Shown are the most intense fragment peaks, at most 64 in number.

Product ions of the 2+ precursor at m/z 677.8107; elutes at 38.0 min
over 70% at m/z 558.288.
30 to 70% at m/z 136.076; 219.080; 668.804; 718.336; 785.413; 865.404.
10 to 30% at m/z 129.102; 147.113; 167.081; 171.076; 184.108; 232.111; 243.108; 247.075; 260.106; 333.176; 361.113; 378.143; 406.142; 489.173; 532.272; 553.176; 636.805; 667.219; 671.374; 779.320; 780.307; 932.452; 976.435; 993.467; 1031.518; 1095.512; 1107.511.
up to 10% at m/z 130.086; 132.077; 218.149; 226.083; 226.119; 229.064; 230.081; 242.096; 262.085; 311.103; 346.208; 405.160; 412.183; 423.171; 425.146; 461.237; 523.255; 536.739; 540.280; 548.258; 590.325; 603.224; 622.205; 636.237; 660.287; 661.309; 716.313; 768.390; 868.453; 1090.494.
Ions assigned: {"129.10": "y1-H2O", "130.09": "y1-NH3", "136.08": "Y immonium", "147.11": "y1", "226.12": "PQ internal", "232.11": "a2", "242.10": "b2-H2O", "260.11": "b2", "262.09": "M[Oxidation]N internal", "311.10": "YM[Oxidation] internal", "333.18": "y3", "405.16": "b3-H2O", "406.14": "b3-NH3", "412.18": "PQGE internal", "423.17": "b3", "425.15": "YM[Oxidation]N internal", "461.24": "y4", "540.28": "y5-H2O", "548.26": "y9^2+", "553.18": "b4-NH3", "558.29": "y5", "667.22": "b5-NH3", "668.80": "precursor-H2O^2+", "671.37": "y6", "768.39": "y7-NH3", "779.32": "b6-H2O", "780.31": "b6-NH3", "785.41": "y7", "868.45": "y8-CH4SO", "932.45": "y8", "1031.52": "y9-CH4SO", "1095.51": "y9"}
Assignment: QMYM[Oxidation]NLPQGEK
Posterior probability: 99%
Molecular formula: C57H91N15O19S2; Theoretical neutral mass: 1353.6057 Da; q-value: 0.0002; Precursor neutral mass: 1353.607 Da; Order not shown by the fragments: Q1-M2, G9-E10
Likely also present: DMNQFGEGEQAK, charge 2, m/z 677.29; its peaks: y2 218.15, b2 247.08, y3 346.21, b4 489.17, y5 532.27, y7 718.34, y8 865.40, y9 993.47, y10 1107.51

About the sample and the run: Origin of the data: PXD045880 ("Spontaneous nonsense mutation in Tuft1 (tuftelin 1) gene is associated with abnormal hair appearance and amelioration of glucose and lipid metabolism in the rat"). This sample is of Rattus norvegicus origin. The study asks how a spontaneous nonsense mutation in the Tuft1 gene, found in the BXH6 recombinant inbred rat strain, affects glucose and lipid metabolism. Liver proteomes of four wild-type and four Tuft1 mutant BXH6 rats were compared by label-free DDA proteomics. Proteolysis was carried out with trypsin. Instrument = Orbitrap Exploris 480; fragmentation = HCD.